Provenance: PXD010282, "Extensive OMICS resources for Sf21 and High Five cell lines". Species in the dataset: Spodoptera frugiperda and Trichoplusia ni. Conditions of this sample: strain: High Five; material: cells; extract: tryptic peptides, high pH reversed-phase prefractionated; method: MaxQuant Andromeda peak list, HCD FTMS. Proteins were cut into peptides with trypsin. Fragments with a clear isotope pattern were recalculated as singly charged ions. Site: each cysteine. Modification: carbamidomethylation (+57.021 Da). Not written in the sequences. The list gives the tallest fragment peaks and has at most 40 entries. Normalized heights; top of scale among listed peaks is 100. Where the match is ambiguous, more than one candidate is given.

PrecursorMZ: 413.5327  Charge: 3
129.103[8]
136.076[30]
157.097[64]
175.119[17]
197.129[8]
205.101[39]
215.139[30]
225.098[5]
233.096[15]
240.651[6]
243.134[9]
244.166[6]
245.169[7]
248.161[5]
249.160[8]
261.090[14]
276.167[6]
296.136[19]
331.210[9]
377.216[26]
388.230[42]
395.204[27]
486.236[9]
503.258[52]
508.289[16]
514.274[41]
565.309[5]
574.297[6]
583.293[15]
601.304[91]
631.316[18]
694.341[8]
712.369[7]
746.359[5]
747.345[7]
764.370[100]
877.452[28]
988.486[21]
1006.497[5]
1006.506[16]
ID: TMELYSHTTR - 0.99
Molecular formula: C52H83N15O18S | Precursor mass error: +0.1 ppm | Share of listed intensity explained: 59% | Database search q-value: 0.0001 | Neutral mass: 1237.576 Da | Residues the ladder does not order: T1-M2
Matched peaks:
175.119 y(1)
276.167 y(2)
377.216 y(3)
514.274 y(4)
601.304 y(5)
764.370 y(6)
877.452 y(7)
1006.497 y(8)
233.096 b(2)
583.293 y(5)-H2O
746.359 y(6)-H2O
747.345 y(6)-NH3
988.486 y(8)-H2O
205.101 a(2)
215.139 internal EL-CO
225.098 internal SH
243.134 internal EL
261.090 internal ME
136.076 imm. Y